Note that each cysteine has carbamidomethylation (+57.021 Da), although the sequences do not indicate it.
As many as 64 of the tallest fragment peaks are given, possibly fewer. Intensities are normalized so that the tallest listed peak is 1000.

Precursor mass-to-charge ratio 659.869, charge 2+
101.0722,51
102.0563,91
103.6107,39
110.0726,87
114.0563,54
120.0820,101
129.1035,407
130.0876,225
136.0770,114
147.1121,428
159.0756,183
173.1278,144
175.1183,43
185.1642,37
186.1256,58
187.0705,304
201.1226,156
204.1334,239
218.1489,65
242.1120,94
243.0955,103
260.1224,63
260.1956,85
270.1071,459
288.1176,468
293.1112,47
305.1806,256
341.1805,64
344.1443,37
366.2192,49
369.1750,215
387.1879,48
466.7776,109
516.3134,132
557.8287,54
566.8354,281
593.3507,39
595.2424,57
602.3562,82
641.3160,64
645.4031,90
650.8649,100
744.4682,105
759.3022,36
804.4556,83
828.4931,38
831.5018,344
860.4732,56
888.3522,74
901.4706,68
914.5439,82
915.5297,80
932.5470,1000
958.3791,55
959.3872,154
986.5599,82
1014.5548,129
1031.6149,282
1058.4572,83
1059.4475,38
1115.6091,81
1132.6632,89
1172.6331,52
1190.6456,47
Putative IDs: {"DATVTSVRAITGK": "99%"}
Formula: C55H99N17O20
Calculated monoisotopic mass: 1317.7252 Da
Explained intensity: 72%
Backbone bonds with an ion: 11 of 12
Fragment assignments:
101.0722,51 unknown
102.0563,91 unknown
103.6107,39 unknown
110.0726,87 unknown
114.0563,54 unknown
120.0820,101 unknown
129.1035,407 unknown
130.0876,225 y(1)-17
136.0770,114 unknown
147.1121,428 y(1)
159.0756,183 a(2)
173.1278,144 TV-28 internal
175.1183,43 unknown
185.1642,37 unknown
186.1256,58 unknown
187.0705,304 b(2)
201.1226,156 TV internal
204.1334,239 y(2)
218.1489,65 unknown
242.1120,94 unknown
243.0955,103 unknown
260.1224,63 a(3)
260.1956,85 unknown
270.1071,459 b(3)-18
288.1176,468 b(3)
293.1112,47 unknown
305.1806,256 y(3)
341.1805,64 unknown
344.1443,37 unknown
366.2192,49 unknown
369.1750,215 b(4)-18
387.1879,48 b(4)
466.7776,109 y(9)^2
516.3134,132 y(10)^2
557.8287,54 y(11)-18^2
566.8354,281 y(11)^2
593.3507,39 y(12)-18^2
595.2424,57 unknown
602.3562,82 y(12)^2
641.3160,64 unknown
645.4031,90 y(6)
650.8649,100 p-18^2
744.4682,105 y(7)
759.3022,36 unknown
804.4556,83 unknown
828.4931,38 unknown
831.5018,344 y(8)
860.4732,56 unknown
888.3522,74 unknown
901.4706,68 b(9)
914.5439,82 y(9)-18
915.5297,80 y(9)-17
932.5470,1000 y(9)
958.3791,55 unknown
959.3872,154 unknown
986.5599,82 a(10)
1014.5548,129 b(10)
1031.6149,282 y(10)
1058.4572,83 unknown
1059.4475,38 unknown
1115.6091,81 b(11)
1132.6632,89 y(11)
1172.6331,52 unknown
1190.6456,47 unknown

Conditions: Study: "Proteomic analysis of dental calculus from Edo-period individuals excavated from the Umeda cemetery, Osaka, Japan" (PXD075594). The proteins underwent trypsin digestion. These are HCD spectra acquired on Q Exactive Plus.